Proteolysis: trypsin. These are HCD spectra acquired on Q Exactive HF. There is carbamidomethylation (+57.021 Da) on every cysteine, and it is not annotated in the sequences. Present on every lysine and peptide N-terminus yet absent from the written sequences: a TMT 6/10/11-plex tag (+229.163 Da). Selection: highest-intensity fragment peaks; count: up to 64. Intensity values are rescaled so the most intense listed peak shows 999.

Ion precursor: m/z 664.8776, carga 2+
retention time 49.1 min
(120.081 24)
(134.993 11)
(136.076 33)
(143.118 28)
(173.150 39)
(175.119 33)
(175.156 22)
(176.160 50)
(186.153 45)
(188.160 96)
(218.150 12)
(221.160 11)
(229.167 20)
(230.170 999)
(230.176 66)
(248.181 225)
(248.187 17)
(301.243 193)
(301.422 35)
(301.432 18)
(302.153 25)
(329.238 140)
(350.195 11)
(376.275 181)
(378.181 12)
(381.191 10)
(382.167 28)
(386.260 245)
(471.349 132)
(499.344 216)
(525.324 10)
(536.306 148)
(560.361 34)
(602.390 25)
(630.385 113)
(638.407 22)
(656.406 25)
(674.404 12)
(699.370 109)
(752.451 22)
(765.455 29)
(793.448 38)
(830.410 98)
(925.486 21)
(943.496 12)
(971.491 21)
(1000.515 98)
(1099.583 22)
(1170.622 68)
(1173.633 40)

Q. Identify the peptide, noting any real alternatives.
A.
  VGIMYCK (0.99)

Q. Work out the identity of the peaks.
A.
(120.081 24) [n/a]
(134.993 11) [n/a]
(136.076 33) [immonium Y]
(143.118 28) [n/a]
(173.150 39) [n/a]
(175.119 33) [n/a]
(175.156 22) [n/a]
(176.160 50) [n/a]
(186.153 45) [n/a]
(188.160 96) [n/a]
(218.150 12) [n/a]
(221.160 11) [n/a]
(229.167 20) [n/a]
(230.170 999) [cleaved tag]
(230.176 66) [n/a]
(248.181 225) [n/a]
(248.187 17) [n/a]
(301.243 193) [a1]
(301.422 35) [n/a]
(301.432 18) [n/a]
(302.153 25) [int. GIM]
(329.238 140) [b1]
(350.195 11) [n/a]
(376.275 181) [y1]
(378.181 12) [n/a]
(381.191 10) [n/a]
(382.167 28) [n/a]
(386.260 245) [b2]
(471.349 132) [a3]
(499.344 216) [b3]
(525.324 10) [n/a]
(536.306 148) [y2]
(560.361 34) [n/a]
(602.390 25) [a4]
(630.385 113) [b4]
(638.407 22) [n/a]
(656.406 25) [n/a]
(674.404 12) [n/a]
(699.370 109) [y3]
(752.451 22) [n/a]
(765.455 29) [a5]
(793.448 38) [b5]
(830.410 98) [y4]
(925.486 21) [n/a]
(943.496 12) [y5]
(971.491 21) [n/a]
(1000.515 98) [y6]
(1099.583 22) [n/a]
(1170.622 68) [n/a]
(1173.633 40) [n/a]

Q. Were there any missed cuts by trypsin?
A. None were missed.

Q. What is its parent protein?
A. Signal-induced proliferation-associated 1-like protein 1 (Sipa1l1, Q8C0T5), residues 613 to 619.

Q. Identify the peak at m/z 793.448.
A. Ion b5 is the peak at m/z 793.448: the first 5 residues (VGIMY), charge 1+.

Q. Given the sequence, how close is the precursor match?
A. The theoretical m/z is 664.8772, which gives an error of +0.6 ppm.